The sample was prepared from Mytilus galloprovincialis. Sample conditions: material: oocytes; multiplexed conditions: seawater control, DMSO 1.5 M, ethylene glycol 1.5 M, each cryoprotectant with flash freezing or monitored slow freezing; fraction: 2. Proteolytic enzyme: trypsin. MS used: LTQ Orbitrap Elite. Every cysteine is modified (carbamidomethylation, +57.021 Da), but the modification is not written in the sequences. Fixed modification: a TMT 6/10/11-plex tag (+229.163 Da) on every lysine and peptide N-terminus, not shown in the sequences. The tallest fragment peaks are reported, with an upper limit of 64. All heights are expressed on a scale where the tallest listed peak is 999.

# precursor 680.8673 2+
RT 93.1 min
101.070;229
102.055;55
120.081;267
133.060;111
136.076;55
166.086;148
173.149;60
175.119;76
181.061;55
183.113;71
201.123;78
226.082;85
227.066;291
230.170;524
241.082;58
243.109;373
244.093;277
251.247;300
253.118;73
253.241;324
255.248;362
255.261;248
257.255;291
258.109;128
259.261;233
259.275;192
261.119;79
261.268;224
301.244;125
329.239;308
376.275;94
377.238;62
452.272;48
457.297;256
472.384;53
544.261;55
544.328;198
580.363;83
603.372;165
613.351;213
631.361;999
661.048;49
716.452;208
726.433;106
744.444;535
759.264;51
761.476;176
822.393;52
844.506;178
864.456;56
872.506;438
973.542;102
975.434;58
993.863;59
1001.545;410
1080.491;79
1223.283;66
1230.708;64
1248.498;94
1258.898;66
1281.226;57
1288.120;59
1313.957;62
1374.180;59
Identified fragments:
133.060 y1
261.119 y2
329.239 b1
457.297 b2
544.328 b3
631.361 b4
744.444 b5
872.506 b6
1001.545 b7
243.109 y2-H2O
244.093 y2-NH3
613.351 b4-H2O
726.433 b5-H2O
301.244 a1
716.452 a5
844.506 a6
101.070 Q immonium
102.055 E immonium
230.170 whole tag
Assignment: VQSSLQEVQN
Match confidence: 99%
Lower-ranked matches: none close
Modified residues: only the fixed ones; Molecular formula: C54[13C]4H98N15[15N]O21; Precursor error: +0.3 ppm; Intensity explained: 51%; Protein match: Vitellogenin (MGAL_10B083961, A0A8B6F3S5); Protein positions: 1467-1476; Organism: Mytilus galloprovincialis